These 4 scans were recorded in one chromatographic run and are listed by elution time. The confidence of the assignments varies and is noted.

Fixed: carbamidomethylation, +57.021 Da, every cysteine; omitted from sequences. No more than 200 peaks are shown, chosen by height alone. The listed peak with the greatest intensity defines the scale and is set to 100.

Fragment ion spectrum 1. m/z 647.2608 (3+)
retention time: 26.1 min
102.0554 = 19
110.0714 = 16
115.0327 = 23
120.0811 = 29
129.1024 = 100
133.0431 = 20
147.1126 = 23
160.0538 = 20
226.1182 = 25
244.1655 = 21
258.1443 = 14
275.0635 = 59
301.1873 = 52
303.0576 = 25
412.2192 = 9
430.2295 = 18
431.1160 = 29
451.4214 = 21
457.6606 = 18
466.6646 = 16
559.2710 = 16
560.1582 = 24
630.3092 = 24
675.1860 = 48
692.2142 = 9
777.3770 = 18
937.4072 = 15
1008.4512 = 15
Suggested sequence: CCGAED[-18.0106]KEACFAEEGPK
Reliability: low
Alternatives: CCGAE[-18.0106]DKEACFAEEGPK - very low; CCGAEDKE[-18.0106]ACFAEEGPK - very low
Protein match: Albumin (ALB, A0A3Q2I2E9)
Assigned peaks for the leading candidate: 102.0554 = E immonium, 120.0811 = F immonium, 129.1024 = y(1)-H2O, 133.0431 = a(1), 147.1126 = y(1), 226.1182 = int(D[-18.0106]K), 244.1655 = y(2), 258.1443 = int(KE), 301.1873 = y(3), 303.0576 = b(2)-H2O, 412.2192 = y(4)-H2O, 430.2295 = y(4), 431.1160 = b(4)-H2O, 457.6606 = b(8)-H2O^2, 466.6646 = b(8)^2, 559.2710 = y(5), 560.1582 = b(5)-H2O, 630.3092 = y(6), 675.1860 = b(6), 777.3770 = y(7), 937.4072 = y(8), 1008.4512 = y(9)

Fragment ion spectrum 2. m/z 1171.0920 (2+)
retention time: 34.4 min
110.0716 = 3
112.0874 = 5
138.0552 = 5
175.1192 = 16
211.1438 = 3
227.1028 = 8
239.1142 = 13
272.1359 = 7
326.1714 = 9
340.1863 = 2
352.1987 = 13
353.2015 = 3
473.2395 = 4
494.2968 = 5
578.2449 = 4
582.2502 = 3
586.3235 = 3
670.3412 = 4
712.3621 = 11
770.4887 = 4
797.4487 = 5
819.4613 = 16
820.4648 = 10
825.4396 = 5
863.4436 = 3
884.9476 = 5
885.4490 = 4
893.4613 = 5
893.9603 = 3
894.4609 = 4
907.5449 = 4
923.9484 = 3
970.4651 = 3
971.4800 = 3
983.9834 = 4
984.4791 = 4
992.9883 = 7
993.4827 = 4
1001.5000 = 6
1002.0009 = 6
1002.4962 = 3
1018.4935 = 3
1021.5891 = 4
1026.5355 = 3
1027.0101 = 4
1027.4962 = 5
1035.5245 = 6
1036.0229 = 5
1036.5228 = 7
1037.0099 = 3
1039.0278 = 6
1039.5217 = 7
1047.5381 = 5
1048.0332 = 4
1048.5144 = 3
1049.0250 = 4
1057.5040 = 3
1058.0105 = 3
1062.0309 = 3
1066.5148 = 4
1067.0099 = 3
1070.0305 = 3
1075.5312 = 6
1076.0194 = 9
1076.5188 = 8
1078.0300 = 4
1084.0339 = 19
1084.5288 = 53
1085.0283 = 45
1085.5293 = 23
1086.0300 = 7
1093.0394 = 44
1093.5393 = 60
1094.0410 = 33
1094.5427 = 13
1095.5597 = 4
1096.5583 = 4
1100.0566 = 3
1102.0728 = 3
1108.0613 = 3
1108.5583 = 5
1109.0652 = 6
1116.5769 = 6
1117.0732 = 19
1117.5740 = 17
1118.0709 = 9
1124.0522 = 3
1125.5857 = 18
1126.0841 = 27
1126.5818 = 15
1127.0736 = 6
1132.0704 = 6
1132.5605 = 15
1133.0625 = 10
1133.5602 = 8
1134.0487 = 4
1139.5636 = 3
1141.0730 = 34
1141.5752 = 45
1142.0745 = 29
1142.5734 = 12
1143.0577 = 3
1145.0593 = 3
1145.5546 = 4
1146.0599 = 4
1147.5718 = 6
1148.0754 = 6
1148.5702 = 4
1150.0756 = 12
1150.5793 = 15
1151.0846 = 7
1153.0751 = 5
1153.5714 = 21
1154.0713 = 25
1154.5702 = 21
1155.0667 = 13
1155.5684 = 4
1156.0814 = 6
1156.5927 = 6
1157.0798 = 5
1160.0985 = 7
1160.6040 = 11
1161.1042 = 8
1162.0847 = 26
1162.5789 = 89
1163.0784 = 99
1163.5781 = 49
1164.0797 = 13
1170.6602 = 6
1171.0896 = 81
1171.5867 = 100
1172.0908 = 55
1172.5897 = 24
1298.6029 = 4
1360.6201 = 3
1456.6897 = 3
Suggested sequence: LPESERLPCSENHLALALNR + a sodium ion in place of a proton (+21.982 Da) (site open)
Reliability: high
Protein match: Albumin (ALB, P35747)
Assigned peaks: 110.0716 = H immonium, 112.0874 = R-NH3 immonium, 175.1192 = y(1), 211.1438 = b(2), 272.1359 = y(2)-NH3, 340.1863 = b(3), 712.3621 = b(6), 770.4887 = y(7), 797.4487 = a(7), 825.4396 = b(7), 884.9476 = y(15)-NH3^2, 885.4490 = y(15)-NH3^2 M+1, 893.4613 = y(15)^2, 893.9603 = y(15)^2 M+1, 894.4609 = y(15)^2 M+2, 907.5449 = y(8), 970.4651 = b(17)^2, 992.9883 = y(17)-NH3^2, 993.4827 = y(17)-NH3^2 M+1, 1001.5000 = y(17)^2, 1002.0009 = y(17)^2 M+1, 1002.4962 = y(17)^2 M+2, 1018.4935 = b(18)-NH3^2, 1021.5891 = y(9), 1027.0101 = b(18)^2, 1057.5040 = y(18)-NH3^2, 1058.0105 = y(18)-NH3^2 M+1, 1084.0339 = b(19)^2, 1162.0847 = precursor-H2O^2, 1162.5789 = precursor-NH3^2, 1163.0784 = precursor-NH3^2 M+1, 1163.5781 = precursor-NH3^2 M+2, 1164.0797 = precursor-NH3^2 M+3, 1171.0896 = precursor^2, 1171.5867 = precursor^2 M+1, 1172.0908 = precursor^2 M+2, 1172.5897 = precursor^2 M+3

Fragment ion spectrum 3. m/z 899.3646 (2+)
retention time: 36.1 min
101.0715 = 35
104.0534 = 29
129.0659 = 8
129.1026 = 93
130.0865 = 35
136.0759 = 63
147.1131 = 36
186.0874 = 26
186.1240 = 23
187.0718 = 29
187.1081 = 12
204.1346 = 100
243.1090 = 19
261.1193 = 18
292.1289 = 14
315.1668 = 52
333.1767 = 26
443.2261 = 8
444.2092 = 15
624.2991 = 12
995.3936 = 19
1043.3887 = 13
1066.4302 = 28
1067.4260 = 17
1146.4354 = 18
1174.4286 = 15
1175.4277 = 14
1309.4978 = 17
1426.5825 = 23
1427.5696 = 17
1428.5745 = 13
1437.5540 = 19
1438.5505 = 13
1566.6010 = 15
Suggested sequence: not identified

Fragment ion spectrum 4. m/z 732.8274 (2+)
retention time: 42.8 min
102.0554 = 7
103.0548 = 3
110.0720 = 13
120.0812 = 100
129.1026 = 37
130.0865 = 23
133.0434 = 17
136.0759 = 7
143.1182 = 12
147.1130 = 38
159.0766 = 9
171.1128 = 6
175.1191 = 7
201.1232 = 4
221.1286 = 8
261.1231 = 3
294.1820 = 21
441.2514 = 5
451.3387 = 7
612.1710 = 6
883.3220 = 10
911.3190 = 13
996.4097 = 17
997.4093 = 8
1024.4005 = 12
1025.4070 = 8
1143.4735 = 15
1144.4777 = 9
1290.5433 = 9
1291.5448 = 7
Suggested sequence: GECQDEGILFFK and a sodium ion in place of a proton (+21.982 Da), position not fixed by the fragments
Reliability: low
Assigned peaks: 102.0554 = E immonium, 120.0812 = F immonium, 129.1026 = y(1)-H2O, 130.0865 = y(1)-NH3, 133.0434 = C(cam) immonium, 143.1182 = int(GI-CO), 147.1130 = y(1), 171.1128 = int(GI), 294.1820 = y(2), 441.2514 = y(3), 612.1710 = b(5), 883.3220 = a(8), 911.3190 = b(8), 996.4097 = a(9), 997.4093 = a(9) M+1, 1024.4005 = b(9), 1025.4070 = b(9) M+1

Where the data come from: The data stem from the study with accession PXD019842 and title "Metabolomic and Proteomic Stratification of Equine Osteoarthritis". The specimen is from Equus caballus. The peptides come from proteins digested with trypsin. The instrument in this experiment was Q Exactive.